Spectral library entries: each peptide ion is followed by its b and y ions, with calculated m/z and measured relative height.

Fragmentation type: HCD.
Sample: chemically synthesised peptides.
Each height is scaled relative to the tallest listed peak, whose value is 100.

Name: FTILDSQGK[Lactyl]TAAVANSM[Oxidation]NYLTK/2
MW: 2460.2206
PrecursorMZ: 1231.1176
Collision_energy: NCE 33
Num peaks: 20
147.113 28 y1+
248.160 49 y2+
249.123 100 b2+
361.245 46 y3+
362.207 58 b3+
524.308 33 y4+
590.318 31 b5+
638.351 41 y5+
785.386 31 y6+
862.430 22 b8+
872.418 40 y7+
986.461 33 y8+
1057.498 97 y9+
1156.567 42 y10+
1157.583 43 y21++
1163.594 66 b10+
1227.604 45 y11+
1234.631 53 b11+
1298.641 49 y12+
1399.689 35 y13+

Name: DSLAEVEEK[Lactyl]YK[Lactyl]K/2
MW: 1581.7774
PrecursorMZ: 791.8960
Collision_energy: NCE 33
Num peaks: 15
147.113 28 y1+
203.066 37 b2+
316.150 70 b3+
347.229 84 y2+
387.187 47 b4+
510.292 73 y3+
516.230 23 b5+
615.298 5 b6+
710.408 43 y4+
839.451 47 y5+
968.494 100 y6+
1067.562 90 y7+
1196.604 77 y8+
1267.642 68 y9+
1380.726 6 y10+

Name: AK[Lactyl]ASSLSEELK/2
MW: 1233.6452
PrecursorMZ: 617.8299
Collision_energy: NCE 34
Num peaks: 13
147.113 94 y1+
260.197 33 y2+
272.160 69 b2+
343.198 21 b3+
359.193 9 b7++
389.239 19 y3+
605.314 16 y5+
718.398 11 y6+
805.430 13 y7+
846.420 7 b8+
892.462 57 y8+
963.499 100 y9+
1088.547 22 b10+

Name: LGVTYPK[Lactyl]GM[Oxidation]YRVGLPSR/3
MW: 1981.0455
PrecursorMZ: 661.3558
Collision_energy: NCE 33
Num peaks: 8
171.113 42 b2+
175.119 100 y1+
262.151 16 y2+
270.181 45 b3+
359.204 18 y3+
371.229 20 b4+
529.309 24 y5+
831.461 17 b7+

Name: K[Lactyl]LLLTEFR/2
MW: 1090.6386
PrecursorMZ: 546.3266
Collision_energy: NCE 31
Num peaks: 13
175.119 13 y1+
314.207 30 b2+
322.187 21 y2+
427.292 31 b3+
446.269 1 y7++
451.230 7 y3+
459.271 2 b7++
540.376 1 b4+
552.278 26 y4+
641.423 1 b5+
665.362 42 y5+
778.446 100 y6+
891.530 22 y7+

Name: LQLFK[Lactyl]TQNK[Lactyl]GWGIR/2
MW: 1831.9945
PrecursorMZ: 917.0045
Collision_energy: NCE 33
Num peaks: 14
175.119 37 y1+
242.150 100 b2+
288.203 5 y2+
345.224 19 y3+
355.234 33 b3+
531.304 9 y4+
588.325 28 y5+
788.441 12 y6+
902.484 27 y7+
1030.543 43 y8+
1131.591 100 y9+
1331.707 60 y10+
1478.775 49 y11+
1591.859 42 y12+

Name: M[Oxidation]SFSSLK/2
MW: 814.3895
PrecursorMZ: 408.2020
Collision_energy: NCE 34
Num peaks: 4
147.113 61 y1+
260.197 19 y2+
347.229 51 y3+
434.261 100 y4+